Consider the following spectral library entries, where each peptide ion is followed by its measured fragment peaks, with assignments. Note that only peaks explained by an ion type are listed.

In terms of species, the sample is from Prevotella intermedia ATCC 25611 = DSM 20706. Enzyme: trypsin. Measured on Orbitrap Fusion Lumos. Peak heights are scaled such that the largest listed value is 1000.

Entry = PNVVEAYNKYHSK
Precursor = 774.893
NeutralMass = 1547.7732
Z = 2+
m/e  INTENSITY  Ion
212.103  1000  b2
311.171  857  b3
1238.616  365  y10
1139.548  345  y9
939.469  185  y7
1010.505  180  y8
371.204  155  y3
129.102  152  y1-H2O
534.267  151  y4
410.240  143  b4
283.177  139  a3
234.144  118  y2
1337.685  111  y11
662.363  100  y5
766.385  86  precursor-NH3++
186.123  86  internal NV-CO
539.281  85  b5
382.246  83  a4
543.265  75  internal NKYH
726.368  71  y12++
184.108  63  a2
225.097  63  internal HS
301.130  63  internal YH
147.112  62  y1
610.320  60  b6
214.118  57  internal NV
1220.613  53  y10-H2O
136.076  51  Imm-Y
110.071  49  Imm-H
406.209  48  internal YNK
353.194  47  y3-H2O
516.258  46  y4-H2O
END
ID confidence: 99%

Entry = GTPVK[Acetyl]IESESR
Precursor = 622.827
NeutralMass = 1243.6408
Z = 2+
m/e  INTENSITY  Ion
543.793  1000  y9++
890.457  771  y7
720.353  604  y6
169.133  410  internal PV-CO
607.269  389  y5
367.234  369  internal PVK[Acetyl]
989.525  363  y8
1086.578  252  y9
613.823  212  precursor-H2O++
478.227  194  y4
197.128  189  internal PV
126.091  183  Imm-K(ac)-NH3
262.151  154  y2
175.119  143  y1
238.119  102  b3-H2O
445.732  79  y7++
159.076  67  b2
86.096  65  Imm-L/I
131.081  57  a2
END
ID confidence: 90%

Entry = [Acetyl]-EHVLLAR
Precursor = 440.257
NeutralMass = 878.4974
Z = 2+
m/e  INTENSITY  Ion
571.392  1000  y5
472.324  656  y4
291.109  388  b2-H2O
175.119  249  y1
110.071  206  Imm-H
354.729  173  y6++
359.240  136  y3
229.129  109  y2-NH3
209.139  106  internal HV-CO
86.096  99  Imm-L/I
309.119  97  b2
246.156  77  y2
342.213  75  y3-NH3
431.250  75  precursor-H2O++
237.134  73  internal HV
158.092  67  y1-NH3
213.160  64  internal VL
390.177  52  b3-H2O
144.065  47  a1
708.451  39  y6
326.244  36  internal VLL
455.297  35  y4-NH3
112.087  35  Imm-R-NH3
END
ID confidence: 90%